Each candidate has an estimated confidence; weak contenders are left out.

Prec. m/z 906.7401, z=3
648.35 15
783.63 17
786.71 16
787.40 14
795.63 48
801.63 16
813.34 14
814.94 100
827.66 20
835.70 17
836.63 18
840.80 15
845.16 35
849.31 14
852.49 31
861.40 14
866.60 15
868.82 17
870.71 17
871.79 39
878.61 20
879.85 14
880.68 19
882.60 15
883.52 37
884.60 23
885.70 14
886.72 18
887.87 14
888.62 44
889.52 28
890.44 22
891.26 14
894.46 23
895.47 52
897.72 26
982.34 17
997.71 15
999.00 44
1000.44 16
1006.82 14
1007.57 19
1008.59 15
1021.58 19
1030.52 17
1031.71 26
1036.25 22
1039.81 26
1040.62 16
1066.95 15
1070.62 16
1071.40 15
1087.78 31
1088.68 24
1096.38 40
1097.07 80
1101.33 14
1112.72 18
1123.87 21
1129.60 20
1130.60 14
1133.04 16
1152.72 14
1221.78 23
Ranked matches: {"LWNLPC(cam)VFVC(cam)ENNGYGM(ox)GTSVER": "90%"}
PTMs: carbamidomethylation on C6, carbamidomethylation on C10 and oxidation on M17
Monoisotopic mass: 2717.2036 Da
Error: -1.9 ppm
Share of listed intensity explained: 27%
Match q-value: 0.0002
Neutral mass: 2717.198 Da
Marked peaks:
648.35 15 y6
783.63 17 n/a
786.71 16 n/a
787.40 14 n/a
795.63 48 y14²⁺ or y7
801.63 16 n/a
813.34 14 n/a
814.94 100 b13-H2O²⁺
827.66 20 n/a
835.70 17 n/a
836.63 18 n/a
840.80 15 n/a
845.16 35 y15²⁺
849.31 14 n/a
852.49 31 y8
861.40 14 n/a
866.60 15 n/a
868.82 17 n/a
870.71 17 n/a
871.79 39 n/a
878.61 20 n/a
879.85 14 n/a
880.68 19 n/a
882.60 15 n/a
883.52 37 b7
884.60 23 b7 isotope
885.70 14 n/a
886.72 18 n/a
887.87 14 n/a
888.62 44 n/a
889.52 28 n/a
890.44 22 n/a
891.26 14 n/a
894.46 23 n/a
895.47 52 n/a
897.72 26 n/a
982.34 17 n/a
997.71 15 n/a
999.00 44 n/a
1000.44 16 n/a
1006.82 14 n/a
1007.57 19 n/a
1008.59 15 n/a
1021.58 19 n/a
1030.52 17 b8
1031.71 26 n/a
1036.25 22 b17²⁺
1039.81 26 n/a
1040.62 16 n/a
1066.95 15 n/a
1070.62 16 n/a
1071.40 15 n/a
1087.78 31 n/a
1088.68 24 n/a
1096.38 40 y19²⁺
1097.07 80 n/a
1101.33 14 n/a
1112.72 18 n/a
1123.87 21 n/a
1129.60 20 b9
1130.60 14 b9 isotope
1133.04 16 n/a
1152.72 14 n/a
1221.78 23 n/a

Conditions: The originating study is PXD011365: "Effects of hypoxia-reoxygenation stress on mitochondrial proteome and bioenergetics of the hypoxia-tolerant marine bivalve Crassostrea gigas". Sample organism: Magallana gigas. Recorded for this sample: material: gill mitochondria; extract: phosphoprotein-enriched mitochondrial proteins. Enzymatic digestion was performed using trypsin. Fragment masses are of low resolution, good to about 0.5 m/z.